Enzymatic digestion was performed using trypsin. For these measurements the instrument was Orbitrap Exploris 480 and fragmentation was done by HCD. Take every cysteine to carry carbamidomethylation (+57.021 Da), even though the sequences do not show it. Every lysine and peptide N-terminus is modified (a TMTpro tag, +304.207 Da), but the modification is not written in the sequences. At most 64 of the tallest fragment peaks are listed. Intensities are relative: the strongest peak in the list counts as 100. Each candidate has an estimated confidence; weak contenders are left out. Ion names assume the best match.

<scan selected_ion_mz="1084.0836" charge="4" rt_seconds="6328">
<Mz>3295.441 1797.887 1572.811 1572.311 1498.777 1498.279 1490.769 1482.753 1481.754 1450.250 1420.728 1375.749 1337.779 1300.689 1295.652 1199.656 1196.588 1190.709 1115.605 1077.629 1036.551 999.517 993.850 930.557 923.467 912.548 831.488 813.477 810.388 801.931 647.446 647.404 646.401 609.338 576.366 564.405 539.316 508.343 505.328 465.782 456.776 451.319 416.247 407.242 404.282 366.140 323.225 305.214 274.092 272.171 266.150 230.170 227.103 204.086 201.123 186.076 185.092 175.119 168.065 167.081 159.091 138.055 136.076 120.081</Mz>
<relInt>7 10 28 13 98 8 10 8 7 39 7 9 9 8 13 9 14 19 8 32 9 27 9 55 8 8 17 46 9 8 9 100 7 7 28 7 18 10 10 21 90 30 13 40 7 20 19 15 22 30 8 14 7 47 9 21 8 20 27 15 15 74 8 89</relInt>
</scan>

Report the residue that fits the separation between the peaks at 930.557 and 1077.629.
The step is 147.072; phenylalanine (F) has residue mass 147.068 and matches it.

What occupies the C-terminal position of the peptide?
R (arginine).

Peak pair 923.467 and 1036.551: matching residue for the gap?
For a gap of 113.084, the match is leucine or isoleucine (L/I), with residue mass 113.084.

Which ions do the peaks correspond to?
175.119 -> y1; 272.171 -> y2; 810.388 -> y6; 923.467 -> y7; 1036.551 -> y8; 1196.588 -> y9; 1295.652 -> y10; 1481.754 -> y12; 1797.887 -> y16; 1115.605 -> y17(2+); 1300.689 -> y20(2+); 1450.250 -> y23(2+); 1498.777 -> y24(2+); 999.517 -> y24(3+); 1572.311 -> y25(2+); 505.328 -> b2; 576.366 -> b3; 647.404 -> b4; 831.488 -> b6; 930.557 -> b7; 1077.629 -> b8; 1190.709 -> b9; 1337.779 -> b10; 813.477 -> b6-H2O; 912.548 -> b7-H2O; 167.081 -> internal PS-H2O; 185.092 -> internal PS; 120.081 -> imm F; 136.076 -> imm Y; 305.214 -> whole tag; 1482.753 -> y12 isotope; 1572.811 -> y25(2+) isotope

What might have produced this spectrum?
TVAAPSVFIFPPSDEQLKSGTASVVCLLNNFYPR [0.98]

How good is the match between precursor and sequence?
m/z (calc) = 1084.0851; error = -1.4 ppm.

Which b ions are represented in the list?
b2, b3, b4, b6, b7, b8, b9 and b10.

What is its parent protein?
Immunoglobulin kappa constant (IGKC, P01834), residues 2 to 35 (shared; other genes: 1).